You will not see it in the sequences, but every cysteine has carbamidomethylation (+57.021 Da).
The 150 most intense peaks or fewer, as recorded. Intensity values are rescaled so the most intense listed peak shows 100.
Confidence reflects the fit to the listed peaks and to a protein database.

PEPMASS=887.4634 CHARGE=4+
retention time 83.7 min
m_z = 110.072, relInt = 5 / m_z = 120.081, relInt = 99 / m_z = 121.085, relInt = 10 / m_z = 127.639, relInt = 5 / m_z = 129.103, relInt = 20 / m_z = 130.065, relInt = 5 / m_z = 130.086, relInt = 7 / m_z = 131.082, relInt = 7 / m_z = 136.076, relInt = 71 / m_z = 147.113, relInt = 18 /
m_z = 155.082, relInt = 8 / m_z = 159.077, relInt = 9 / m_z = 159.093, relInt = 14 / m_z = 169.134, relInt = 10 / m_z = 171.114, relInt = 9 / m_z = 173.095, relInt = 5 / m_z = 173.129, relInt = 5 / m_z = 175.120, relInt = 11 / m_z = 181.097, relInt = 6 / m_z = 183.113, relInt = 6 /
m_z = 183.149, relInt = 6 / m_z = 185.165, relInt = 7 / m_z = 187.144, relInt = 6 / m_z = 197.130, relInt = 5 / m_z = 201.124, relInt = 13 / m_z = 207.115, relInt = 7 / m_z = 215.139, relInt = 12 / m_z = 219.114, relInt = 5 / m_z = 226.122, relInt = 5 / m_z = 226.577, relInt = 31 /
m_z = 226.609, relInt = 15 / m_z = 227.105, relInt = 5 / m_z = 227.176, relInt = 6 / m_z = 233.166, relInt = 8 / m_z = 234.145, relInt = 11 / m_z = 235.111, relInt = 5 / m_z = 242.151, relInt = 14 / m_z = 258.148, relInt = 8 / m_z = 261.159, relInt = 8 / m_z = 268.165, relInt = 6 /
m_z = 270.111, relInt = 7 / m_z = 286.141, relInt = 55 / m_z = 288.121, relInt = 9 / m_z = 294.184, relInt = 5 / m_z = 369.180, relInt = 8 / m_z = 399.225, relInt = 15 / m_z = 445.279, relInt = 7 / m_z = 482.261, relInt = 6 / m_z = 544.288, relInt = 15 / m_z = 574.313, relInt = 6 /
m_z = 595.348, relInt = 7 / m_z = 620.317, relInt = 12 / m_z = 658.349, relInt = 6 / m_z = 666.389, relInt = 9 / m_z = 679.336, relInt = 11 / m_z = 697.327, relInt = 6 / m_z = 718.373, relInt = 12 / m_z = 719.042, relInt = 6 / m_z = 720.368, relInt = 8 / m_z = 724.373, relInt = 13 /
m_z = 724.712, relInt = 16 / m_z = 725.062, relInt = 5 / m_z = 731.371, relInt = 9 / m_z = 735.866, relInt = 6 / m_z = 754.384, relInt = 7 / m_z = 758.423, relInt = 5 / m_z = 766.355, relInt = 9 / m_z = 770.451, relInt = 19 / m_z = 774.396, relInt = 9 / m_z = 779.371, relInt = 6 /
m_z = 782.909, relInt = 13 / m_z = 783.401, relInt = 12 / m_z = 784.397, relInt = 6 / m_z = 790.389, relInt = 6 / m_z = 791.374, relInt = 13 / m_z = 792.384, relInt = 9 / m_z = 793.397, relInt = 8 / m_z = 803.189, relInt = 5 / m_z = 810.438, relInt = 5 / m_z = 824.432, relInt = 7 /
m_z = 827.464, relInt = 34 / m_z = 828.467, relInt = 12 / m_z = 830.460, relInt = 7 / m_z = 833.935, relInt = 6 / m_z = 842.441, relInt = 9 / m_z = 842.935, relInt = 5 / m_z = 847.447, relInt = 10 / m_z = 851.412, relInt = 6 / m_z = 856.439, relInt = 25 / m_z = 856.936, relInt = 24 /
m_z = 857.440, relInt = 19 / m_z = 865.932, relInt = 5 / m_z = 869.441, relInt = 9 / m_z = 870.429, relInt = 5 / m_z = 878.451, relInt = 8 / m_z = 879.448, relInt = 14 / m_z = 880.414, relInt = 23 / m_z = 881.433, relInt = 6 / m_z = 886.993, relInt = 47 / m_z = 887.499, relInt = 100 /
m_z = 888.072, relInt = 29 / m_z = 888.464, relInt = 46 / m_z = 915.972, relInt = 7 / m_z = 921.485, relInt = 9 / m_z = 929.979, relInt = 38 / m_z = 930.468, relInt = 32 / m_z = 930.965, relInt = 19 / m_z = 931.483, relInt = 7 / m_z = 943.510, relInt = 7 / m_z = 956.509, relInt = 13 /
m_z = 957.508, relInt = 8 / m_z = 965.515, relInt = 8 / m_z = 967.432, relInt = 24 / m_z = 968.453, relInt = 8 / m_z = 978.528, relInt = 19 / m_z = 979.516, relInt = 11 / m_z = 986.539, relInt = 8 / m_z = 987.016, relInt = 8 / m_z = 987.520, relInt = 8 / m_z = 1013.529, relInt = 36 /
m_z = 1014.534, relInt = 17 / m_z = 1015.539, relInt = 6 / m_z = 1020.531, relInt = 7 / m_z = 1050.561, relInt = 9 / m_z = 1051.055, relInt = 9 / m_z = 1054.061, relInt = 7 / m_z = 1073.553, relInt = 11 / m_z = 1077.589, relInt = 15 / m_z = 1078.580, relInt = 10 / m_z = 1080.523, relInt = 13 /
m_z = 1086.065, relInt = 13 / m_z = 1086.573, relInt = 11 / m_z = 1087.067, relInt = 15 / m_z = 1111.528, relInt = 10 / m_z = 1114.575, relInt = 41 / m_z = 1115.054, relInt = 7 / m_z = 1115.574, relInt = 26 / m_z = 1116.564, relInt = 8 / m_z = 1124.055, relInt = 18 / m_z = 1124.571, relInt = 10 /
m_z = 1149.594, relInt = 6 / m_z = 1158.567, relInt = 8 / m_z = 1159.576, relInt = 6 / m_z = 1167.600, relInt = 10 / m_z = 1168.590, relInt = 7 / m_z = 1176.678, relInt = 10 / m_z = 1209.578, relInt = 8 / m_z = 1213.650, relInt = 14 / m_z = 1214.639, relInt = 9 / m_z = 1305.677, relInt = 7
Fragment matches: 147.113 y1 +K, 445.279 y4 +NLA, 770.451 y7 +PVE, 827.464 y8 +G, 956.509 y9 +E, 1013.529 y10 +G, 1114.575 y11 +T, 1213.650 y12 +V, 724.373 y14^2+ +AY, 1020.531 y19^2+, 754.384 b13^2+, 782.909 b14^2+ +G, 856.439 b15^2+ +F, 929.979 b16^2+ +F, 620.317 b16^3+, 1050.561 b18^2+ +IQ, 1086.065 b19^2+ +A, 1167.600 b20^2+ +Y, 129.103 y1-H2O, 130.086 y1-NH3, 201.124 y2-NH3, 810.438 y8-NH3, 774.396 b14-NH3^2+, 215.139 a2, 131.082 internal TG-CO, 155.082 internal GP, 159.077 internal TG, 169.134 internal PV-CO, 171.114 internal LG, 197.130 internal PV, 207.115 internal AY-CO, 219.114 internal FA, 233.166 internal FI-CO, 235.111 internal AY, 242.151 internal IQ, 258.148 internal VTG, 261.159 internal FI, 270.111 internal TGE-H2O, 288.121 internal TGE, 120.081 immonium F, 136.076 immonium Y, 121.085 immonium F iso1, 828.467 y8 iso1, 856.936 b15^2+ iso1, 857.440 b15^2+ iso2, 957.508 y9 iso1, 1014.534 y10 iso1, 1015.539 y10 iso2, 1051.055 b18^2+ iso1, 1086.573 b19^2+ iso1, 1087.067 b19^2+ iso2, 1115.574 y11 iso1
Ranked matches: {"EIKNGRLAM(+15.99)FAM(+15.99)LGFFIQAYVTGEGPVENLAK": "probable, 90%"}
Chemical formula: C161H252N40O46S2; Theoretical neutral mass: 3545.8051 Da; Share of listed intensity explained: 43%; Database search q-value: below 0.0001

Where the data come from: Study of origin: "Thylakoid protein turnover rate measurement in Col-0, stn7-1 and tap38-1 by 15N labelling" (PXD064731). The sample was sourced from Arabidopsis thaliana. The sample: strain: Col-0; genotype: wild type; treatment: 15N metabolic labelling. Proteins were digested with trypsin. Acquisition details: instrument Orbitrap Exploris 240, fragmentation HCD.